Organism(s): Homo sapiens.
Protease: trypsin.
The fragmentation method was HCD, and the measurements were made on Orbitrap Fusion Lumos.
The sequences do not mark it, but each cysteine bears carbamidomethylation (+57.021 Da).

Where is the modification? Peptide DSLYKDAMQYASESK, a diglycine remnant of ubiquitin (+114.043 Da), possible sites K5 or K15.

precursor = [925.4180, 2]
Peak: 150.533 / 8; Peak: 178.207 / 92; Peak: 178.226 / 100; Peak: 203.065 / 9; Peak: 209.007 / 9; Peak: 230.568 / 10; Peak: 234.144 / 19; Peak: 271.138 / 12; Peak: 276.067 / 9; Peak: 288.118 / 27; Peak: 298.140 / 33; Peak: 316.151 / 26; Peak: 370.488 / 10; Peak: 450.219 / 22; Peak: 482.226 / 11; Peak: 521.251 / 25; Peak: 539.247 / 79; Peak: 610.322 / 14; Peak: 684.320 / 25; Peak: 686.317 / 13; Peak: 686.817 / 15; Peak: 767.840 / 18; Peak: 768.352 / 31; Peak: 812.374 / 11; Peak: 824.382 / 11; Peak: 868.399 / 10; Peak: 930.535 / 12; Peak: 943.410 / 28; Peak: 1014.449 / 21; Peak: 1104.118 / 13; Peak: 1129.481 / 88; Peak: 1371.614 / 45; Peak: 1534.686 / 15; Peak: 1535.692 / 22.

Ion evidence (y5 at 521.251, y8 at 943.410 and y10 at 1129.481) fits K5, not K15. K5 is the modified position, so the peptide reads DSLYK(+114.04)DAMQYASESK.

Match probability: 99%
Annotation: 1129.481 [y10], 1371.614 [y11], 298.140 [b3-H2O], 943.410 [y8], 288.118 [internal-ASE], 316.151 [b3], 521.251 [y5], 684.320 [y6], 1535.692 [y12 13C], 450.219 [y4], 1014.449 [y9], 234.144 [y2], 767.840 [y12²⁺], 686.817 [y11²⁺ 13C], 1534.686 [y12], 686.317 [y11²⁺], 824.382 [y13²⁺], 812.374 [y7], 203.065 [b2]